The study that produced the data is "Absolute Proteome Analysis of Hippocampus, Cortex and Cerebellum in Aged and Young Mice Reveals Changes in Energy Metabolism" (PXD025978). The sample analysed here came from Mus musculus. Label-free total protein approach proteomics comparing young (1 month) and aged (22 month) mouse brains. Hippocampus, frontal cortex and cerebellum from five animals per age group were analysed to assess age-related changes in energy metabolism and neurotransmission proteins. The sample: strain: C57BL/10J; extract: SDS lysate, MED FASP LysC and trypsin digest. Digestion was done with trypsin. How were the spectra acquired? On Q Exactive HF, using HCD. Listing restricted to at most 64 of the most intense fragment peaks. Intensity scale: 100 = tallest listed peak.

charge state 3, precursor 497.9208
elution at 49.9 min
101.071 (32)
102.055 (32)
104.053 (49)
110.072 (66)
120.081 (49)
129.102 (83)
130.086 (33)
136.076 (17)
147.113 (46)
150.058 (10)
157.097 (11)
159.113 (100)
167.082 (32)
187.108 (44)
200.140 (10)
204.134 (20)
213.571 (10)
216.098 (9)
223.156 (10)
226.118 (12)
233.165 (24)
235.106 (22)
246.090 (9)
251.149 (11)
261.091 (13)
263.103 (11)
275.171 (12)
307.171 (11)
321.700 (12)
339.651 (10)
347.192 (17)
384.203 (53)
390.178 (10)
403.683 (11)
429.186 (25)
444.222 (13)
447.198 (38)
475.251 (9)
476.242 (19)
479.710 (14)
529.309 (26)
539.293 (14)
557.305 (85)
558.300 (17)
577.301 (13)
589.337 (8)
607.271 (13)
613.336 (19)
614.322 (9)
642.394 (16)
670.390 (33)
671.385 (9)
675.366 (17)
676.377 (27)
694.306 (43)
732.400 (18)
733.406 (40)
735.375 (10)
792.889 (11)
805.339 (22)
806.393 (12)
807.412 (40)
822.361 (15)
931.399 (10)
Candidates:
#1 ERTGLLQSMEAEK: 99%
Modifications: none
Formula: C61H106N18O23S
Monoisotopic mass: 1490.7399 Da
Precursor mass error: +0.5 ppm
Bonds covered: 8 of 12
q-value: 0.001
Organism: Mus musculus
Measured neutral mass: 1490.741 Da
Residues the ladder does not order: E1-G4, A11-E12
Annotated peaks: 101.071 Q immonium; 102.055 a1; 104.053 M immonium; 129.102 y1-H2O; 130.086 y1-NH3; 147.113 y1; 347.192 y3; 444.222 b4; 476.242 y4; 529.309 a5; 539.293 b5-H2O; 557.305 b5; 607.271 y5; 642.394 a6; 670.390 b6; 694.306 y6; 805.339 y7-NH3; 822.361 y7